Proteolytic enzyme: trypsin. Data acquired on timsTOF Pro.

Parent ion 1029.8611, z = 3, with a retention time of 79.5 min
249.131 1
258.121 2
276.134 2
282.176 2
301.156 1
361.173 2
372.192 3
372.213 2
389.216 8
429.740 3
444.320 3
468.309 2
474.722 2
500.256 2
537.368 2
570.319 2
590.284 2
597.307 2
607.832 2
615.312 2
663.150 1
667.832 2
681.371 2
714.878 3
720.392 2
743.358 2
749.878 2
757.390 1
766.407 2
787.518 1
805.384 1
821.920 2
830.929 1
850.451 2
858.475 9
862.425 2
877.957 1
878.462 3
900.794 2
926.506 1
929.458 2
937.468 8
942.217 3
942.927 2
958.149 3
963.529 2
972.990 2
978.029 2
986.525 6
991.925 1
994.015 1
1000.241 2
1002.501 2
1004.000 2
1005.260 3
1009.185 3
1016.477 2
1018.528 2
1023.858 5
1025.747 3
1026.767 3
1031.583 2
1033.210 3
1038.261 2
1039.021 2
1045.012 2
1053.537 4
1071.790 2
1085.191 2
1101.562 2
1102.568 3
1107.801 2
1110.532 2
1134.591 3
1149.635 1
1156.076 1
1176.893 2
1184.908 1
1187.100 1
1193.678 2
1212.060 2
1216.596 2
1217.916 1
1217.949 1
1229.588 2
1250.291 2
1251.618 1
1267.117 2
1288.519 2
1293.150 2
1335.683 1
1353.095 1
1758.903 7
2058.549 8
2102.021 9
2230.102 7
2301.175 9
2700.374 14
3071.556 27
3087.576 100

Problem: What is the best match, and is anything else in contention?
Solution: QFLPETAPHLEAPVEVDLDQPMADILAK, probability 99%

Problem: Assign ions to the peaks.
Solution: 258.121 is b2-H2O, 276.134 is b2, 372.192 is b3-NH3, 372.213 is y7-H2O^2, 389.216 is b3, 429.740 is y8^2, 444.320 is y4, 597.307 is b5-H2O, 607.832 is y11^2, 615.312 is b5, 667.832 is b12^2, 714.878 is y13^2, 757.390 is b14-NH3^2, 821.920 is b15-NH3^2, 858.475 is y8, 937.468 is b17^2, 986.525 is y9, 994.015 is b18^2, 1023.858 is precursor-H2O^3, 1101.562 is y10, 1102.568 is y20^2, 1134.591 is b10, 1229.588 is b22^2, 1293.150 is y24-NH3^2, 1758.903 is b16, 2102.021 is b19, 2230.102 is b20, 2301.175 is y21, 3087.576 is precursor

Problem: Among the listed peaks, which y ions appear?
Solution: y4, y8, y9, y10, y11, y13, y20 and y21.